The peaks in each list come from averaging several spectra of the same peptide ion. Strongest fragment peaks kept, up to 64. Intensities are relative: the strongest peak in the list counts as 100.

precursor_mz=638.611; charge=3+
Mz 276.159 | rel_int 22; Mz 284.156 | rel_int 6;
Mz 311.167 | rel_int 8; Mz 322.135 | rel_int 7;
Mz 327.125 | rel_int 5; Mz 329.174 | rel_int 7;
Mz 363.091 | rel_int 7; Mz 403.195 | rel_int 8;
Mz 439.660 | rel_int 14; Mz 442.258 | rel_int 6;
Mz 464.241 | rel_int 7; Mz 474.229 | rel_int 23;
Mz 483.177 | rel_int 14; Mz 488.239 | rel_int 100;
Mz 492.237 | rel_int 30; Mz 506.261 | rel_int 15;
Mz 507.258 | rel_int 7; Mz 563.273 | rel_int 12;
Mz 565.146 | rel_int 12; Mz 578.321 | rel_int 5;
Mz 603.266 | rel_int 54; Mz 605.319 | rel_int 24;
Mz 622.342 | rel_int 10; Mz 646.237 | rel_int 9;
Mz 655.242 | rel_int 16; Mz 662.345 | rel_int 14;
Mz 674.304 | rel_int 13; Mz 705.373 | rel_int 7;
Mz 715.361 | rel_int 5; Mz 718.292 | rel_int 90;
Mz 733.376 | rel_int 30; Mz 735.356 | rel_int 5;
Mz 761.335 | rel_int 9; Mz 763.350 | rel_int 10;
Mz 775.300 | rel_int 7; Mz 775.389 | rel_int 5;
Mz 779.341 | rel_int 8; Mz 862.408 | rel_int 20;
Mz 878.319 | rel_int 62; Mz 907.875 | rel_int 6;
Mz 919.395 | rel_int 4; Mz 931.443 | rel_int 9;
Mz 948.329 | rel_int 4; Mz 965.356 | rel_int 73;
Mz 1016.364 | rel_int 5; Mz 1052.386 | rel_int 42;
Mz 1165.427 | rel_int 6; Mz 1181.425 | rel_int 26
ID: VAASYLQESSC[+57.0215]DDPDTR
Est. probability: 99%
Other possibilities: none
PTMs: carbamidomethylation on C11
Chemical formula: C77H120N22O33S
Calculated mass: 1912.8109 Da
Explained intensity: 81%
Backbone bonds with an ion: 12 of 16
Ion assignments: y2 at 276.159, y4 at 488.239, y5 at 603.266, y6 at 718.292, y7 at 878.319, y7(2+) at 439.660, y8 at 965.356, y8(2+) at 483.177, y9 at 1052.386, y10 at 1181.425, y11(2+) at 655.242, y16(2+) at 907.875, b4 at 329.174, b5 at 492.237, b6 at 605.319, b7 at 733.376, b8 at 862.408, y8-NH3 at 948.329, y11-H2O(2+) at 646.237, b4-H2O at 311.167, b5-H2O at 474.229, b7-H2O at 715.361, b9-H2O at 931.443, a5 at 464.241, a7 at 705.373, int ASY at 322.135, int SC[+57.0215]D at 363.091

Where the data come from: The specimen is from Zea mays. Which fragmentation method? CID.